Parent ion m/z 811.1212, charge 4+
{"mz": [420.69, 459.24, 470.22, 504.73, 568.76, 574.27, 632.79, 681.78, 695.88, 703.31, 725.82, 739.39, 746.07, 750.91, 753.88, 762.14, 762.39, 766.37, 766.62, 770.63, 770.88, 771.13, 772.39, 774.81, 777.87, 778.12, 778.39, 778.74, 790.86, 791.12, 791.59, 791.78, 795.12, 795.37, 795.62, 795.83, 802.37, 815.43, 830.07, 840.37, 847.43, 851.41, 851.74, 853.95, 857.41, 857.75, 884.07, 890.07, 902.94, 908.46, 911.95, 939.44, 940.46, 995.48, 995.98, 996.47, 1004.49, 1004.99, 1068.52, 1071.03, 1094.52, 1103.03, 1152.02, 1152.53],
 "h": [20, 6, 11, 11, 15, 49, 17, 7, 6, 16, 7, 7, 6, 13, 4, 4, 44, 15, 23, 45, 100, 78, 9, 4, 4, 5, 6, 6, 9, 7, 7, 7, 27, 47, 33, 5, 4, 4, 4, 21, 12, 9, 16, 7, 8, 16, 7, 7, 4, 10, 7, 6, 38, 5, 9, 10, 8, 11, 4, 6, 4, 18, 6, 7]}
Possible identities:
1) (+229.16)-NDDEHVS(+79.97)QQGEESSYMSEM(+15.99)K(+229.16)K(+229.16) (0.60)
2) (+229.16)-NDDEHVS(+79.97)QQGEESSYM(+15.99)SEMK(+229.16)K(+229.16) (0.40)
The fragments leave the site open.
Precursor neutral mass: 3240.456 Da
Fragment ions (best match): y7^2+ 695.88, y8^2+ 739.39, y10^2+ 847.43, y11^2+ 911.95, y12^2+ 940.46, y13^2+ 1004.49, y14^2+ 1068.52, y15^2+ 1152.02, y18^3+ 890.07, b2 459.24, b3 574.27, b4 703.31, b5 840.37, b5^2+ 420.69, b6 939.44, b6^2+ 470.22, b9^2+ 681.78, b11^2+ 774.81, y10-CH4SO^2+ 815.43, y11-H2O^2+ 902.94, y12-CH4SO^2+ 908.46, y13-H2O^2+ 995.48, y13-NH3^2+ 995.98, y15-H3PO4^2+ 1103.03, b7-H3PO4^2+ 504.73, b8-H3PO4^2+ 568.76, b9-H3PO4^2+ 632.79, b11-H3PO4^2+ 725.82, precursor-CH4SO^4+ 795.12, precursor-CH4SO^4+ M+1 795.37, precursor-CH4SO^4+ M+2 795.62, y13^2+ M+1 1004.99

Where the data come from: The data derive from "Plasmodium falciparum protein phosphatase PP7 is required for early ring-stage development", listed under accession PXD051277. The material is from Plasmodium falciparum 3D7. Conditions of this sample: strain: 3D7 DiCre PP7-HA:loxP; material: schizonts (saponin-lysed parasite pellet); medium: RPMI 1640 with Albumax II in human erythrocytes; extract: SMOAC phosphopeptide enrichment, basic reversed-phase fractionation; tmt channels: vehicle (DMSO) vs rapamycin-induced PP7 disruption, 5 each; fraction: fraction 4. The sample was digested using trypsin. The fragmentation method was CID, and the measurements were made on Orbitrap Eclipse.